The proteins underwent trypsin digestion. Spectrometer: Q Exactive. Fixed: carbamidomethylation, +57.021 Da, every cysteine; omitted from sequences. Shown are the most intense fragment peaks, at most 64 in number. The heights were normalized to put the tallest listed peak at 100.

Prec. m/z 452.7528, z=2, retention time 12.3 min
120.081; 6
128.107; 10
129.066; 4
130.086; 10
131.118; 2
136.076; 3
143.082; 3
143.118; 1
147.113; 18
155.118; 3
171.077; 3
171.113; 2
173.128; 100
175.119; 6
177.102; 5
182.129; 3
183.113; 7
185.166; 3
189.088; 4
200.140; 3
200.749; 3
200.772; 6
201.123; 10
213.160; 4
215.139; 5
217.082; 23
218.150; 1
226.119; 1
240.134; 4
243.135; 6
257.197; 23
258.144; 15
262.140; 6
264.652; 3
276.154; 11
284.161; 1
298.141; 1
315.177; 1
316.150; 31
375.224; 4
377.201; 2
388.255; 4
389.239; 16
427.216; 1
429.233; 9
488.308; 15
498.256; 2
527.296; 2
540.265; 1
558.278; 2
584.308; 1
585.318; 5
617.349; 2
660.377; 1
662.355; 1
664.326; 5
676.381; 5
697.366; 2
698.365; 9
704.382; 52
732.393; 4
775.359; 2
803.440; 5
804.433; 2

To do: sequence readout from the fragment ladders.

Precursor neutral mass is 903.491 Da (m/z 452.7528, charge state 2+).

Take water plus a proton (19.018) as the start and read the y series from the C-terminus:
y1 147.113: +128.095 = K
y2 276.154: +129.041 = E
y3 389.239: +113.085 = L/I
y4 488.308: +99.069 = V
y5 617.349: +129.041 = E
y6 704.382: +87.033 = S
What is left from the last y ion to MH+: 200.12 = possibly L/I + S, or T + V (order not shown)

From these steps alone: [200.12 Da]SEVLEK. L stands for leucine or isoleucine, which have the same mass.

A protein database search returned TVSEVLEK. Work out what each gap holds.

Gap 200.12 -> TV (200.116)
Its calculated mass is 903.491 Da, and the precursor gives 903.491.

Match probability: 99%
Fragment matches: y(1) at 147.113, y(2) at 276.154, y(3) at 389.239, y(4) at 488.308, y(5) at 617.349, y(6) at 704.382, b(2) at 201.123, y(1)-NH3 at 130.086, y(2)-H2O at 258.144, b(2)-H2O at 183.113, b(5)-H2O at 498.256, a(2) at 173.128, internal VL-CO at 185.166, internal SE-CO at 189.088, internal VL at 213.160, internal LE-CO at 215.139, internal SE at 217.082, internal LE at 243.135, internal VSE-H2O at 298.141, internal VSE at 316.150, internal SEVL at 429.233